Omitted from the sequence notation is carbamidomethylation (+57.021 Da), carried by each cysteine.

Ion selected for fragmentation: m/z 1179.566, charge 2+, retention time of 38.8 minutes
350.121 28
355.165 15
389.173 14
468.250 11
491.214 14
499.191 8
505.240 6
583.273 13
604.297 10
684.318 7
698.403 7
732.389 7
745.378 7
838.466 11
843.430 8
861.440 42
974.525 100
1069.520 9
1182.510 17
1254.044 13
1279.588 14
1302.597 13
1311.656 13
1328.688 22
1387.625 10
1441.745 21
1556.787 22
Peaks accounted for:
491.214	b4
604.297	b5
732.389	b6
861.440	b7
974.525	b8
1328.688	b11
1441.745	b12
1556.787	b13
843.430	b7-H2O
1311.656	b11-NH3
1069.520	b18-H2O++
583.273	internal PEQID
684.318	internal PEQIDT
Candidate peptides: {"FEVDIKELPEQIDTSTYM(+15.99)PS": "90%"}
PTMs: oxidation on M18
Elemental formula: C104H160N22O38S
Calculated mass: 2357.0985 Da
Matched intensity: 63%
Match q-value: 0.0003
Neutral mass: 2357.117 Da

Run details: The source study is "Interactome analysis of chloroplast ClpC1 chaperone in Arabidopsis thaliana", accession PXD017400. The sample was taken from Arabidopsis thaliana. Experimental condition: material: rosette leaf, StrepTactin affinity eluate. The proteins were cleaved with trypsin. The peptides were measured on Q Exactive.